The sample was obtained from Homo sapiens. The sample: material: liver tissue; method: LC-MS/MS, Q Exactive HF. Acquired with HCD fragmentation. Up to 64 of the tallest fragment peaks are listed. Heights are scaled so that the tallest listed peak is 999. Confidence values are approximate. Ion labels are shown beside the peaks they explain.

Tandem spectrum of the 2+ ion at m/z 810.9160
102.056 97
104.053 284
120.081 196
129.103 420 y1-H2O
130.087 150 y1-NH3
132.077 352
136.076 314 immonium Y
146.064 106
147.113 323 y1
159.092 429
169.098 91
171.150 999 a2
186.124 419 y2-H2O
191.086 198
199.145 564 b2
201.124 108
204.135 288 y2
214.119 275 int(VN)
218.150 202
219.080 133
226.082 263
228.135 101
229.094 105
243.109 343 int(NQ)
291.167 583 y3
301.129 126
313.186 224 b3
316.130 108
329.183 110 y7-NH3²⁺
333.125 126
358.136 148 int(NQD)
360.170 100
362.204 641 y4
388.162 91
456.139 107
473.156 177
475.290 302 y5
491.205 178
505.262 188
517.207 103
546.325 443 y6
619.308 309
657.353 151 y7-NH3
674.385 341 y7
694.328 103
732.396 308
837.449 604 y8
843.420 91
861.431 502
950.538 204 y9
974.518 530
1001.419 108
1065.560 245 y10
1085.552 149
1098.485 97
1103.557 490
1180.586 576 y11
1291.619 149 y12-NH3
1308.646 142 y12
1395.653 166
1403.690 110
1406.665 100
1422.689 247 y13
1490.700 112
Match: VVNQDDLYQALASGK
Confidence: 99%
Molecular formula: C70H113N19O25; Calculated monoisotopic mass: 1619.8155 Da; Precursor error: +1.2 ppm; Explained intensity: 56%; Bonds covered: 13 of 14; Neutral mass: 1619.817 Da
Probable co-eluting peptide: MSGGWELELNGTEAK, charge 2, m/z 811.38; its peaks: 218.150 = y2, 219.080 = b2, 333.125 = b4, 505.262 = y5, 619.308 = y6, 732.396 = y7, 861.431 = y8, 974.518 = y9, 1103.557 = y10, 1403.690 = y13